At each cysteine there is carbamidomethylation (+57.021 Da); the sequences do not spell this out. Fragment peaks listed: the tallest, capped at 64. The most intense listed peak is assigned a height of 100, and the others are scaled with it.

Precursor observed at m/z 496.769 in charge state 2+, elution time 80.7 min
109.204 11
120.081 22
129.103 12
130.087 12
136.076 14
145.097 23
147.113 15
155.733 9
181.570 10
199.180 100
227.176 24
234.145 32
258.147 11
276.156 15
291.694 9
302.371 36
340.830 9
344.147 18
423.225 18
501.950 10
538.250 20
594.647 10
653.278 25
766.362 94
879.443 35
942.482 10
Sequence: ILLDDFEK
Conf.: 0.99
Runners-up: none
Modifications: none
Protein's organism: Saccharomyces cerevisiae
Precursor neutral mass: 991.523 Da
Ions assigned:
ion	m/z
Imm-F	120.081
y1-H2O	129.103
y1-NH3	130.087
y1	147.113
a2	199.180
b2	227.176
y2-H2O	258.147
y2	276.156
internal LDD	344.147
y3	423.225
y4	538.250
y5	653.278
y6	766.362
y7	879.443

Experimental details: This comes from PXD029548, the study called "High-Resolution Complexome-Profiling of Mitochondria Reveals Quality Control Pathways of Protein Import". The analysed material came from Saccharomyces cerevisiae. The sample: material: isolated mitochondria; extract: digitonin-solubilised protein complexes, blue native gel slice; fraction: gel slice 113. Digestion: trypsin. Acquisition was done on Orbitrap Exploris 480.